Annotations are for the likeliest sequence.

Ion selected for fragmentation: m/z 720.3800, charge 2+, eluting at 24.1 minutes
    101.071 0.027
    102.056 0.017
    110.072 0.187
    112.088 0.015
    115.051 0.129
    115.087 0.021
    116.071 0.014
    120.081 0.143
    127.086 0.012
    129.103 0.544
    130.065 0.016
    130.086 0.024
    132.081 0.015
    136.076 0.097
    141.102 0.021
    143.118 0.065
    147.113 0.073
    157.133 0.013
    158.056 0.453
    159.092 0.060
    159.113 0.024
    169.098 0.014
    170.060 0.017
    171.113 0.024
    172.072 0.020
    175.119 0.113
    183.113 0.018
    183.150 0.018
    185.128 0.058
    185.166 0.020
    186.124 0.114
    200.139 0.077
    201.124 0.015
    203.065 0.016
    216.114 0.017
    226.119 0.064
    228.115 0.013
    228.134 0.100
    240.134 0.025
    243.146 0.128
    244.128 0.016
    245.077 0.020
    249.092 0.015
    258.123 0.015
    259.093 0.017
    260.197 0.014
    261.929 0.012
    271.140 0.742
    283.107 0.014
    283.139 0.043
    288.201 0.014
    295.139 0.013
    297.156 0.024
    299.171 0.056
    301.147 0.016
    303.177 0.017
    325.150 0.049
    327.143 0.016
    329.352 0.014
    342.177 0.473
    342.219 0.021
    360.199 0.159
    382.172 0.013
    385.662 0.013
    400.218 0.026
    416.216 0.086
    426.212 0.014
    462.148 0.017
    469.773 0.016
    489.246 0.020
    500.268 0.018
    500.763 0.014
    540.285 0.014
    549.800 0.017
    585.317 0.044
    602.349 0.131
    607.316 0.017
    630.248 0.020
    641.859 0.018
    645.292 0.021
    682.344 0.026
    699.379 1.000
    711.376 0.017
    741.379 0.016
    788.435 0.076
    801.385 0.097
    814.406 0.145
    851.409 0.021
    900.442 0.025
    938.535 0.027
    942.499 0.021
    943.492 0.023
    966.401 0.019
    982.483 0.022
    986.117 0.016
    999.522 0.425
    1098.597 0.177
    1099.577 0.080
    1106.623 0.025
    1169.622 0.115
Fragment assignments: 101.071 (Q immonium), 102.056 (E immonium), 112.088 (R-NH3 immonium), 143.118 (internal AV-CO), 157.133 (internal IA-CO), 158.056 (b1), 171.113 (internal AV), 175.119 (y1), 185.128 (internal IA), 186.124 (internal GK), 228.134 (internal AVG), 243.146 (a2), 244.128 (internal KD), 271.140 (b2), 303.177 (y2), 325.150 (b3-NH3), 342.177 (b3), 360.199 (y3), 400.218 (internal VGKD), 489.246 (y4), 500.268 (y9++), 549.800 (y10++), 585.317 (y11++), 641.859 (y12++), 699.379 (y6), 711.376 (prec-H2O++), 814.406 (y7), 942.499 (y8), 999.522 (y9), 1098.597 (y10), 1169.622 (y11)
Candidate sequences:
- (carb)-NIAVGKDPLEGQR	0.90
Monoisotopic mass: 1438.7528 Da; Error: -5.1 ppm; Share of listed intensity explained: 62%; Bond coverage: 11 of 12; Taxon: Homo sapiens; Residues the ladder does not order: P8-L9

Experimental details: The sample material stems from Homo sapiens. Sample details: material: lung tissue; clinical group: lung squamous cell carcinoma tumor; method: label-free LC-MS/MS, Q Exactive, basic reversed-phase fractionation; fraction: bRPLC fraction 06. The digest was prepared with trypsin. The experiment used HCD for fragmentation.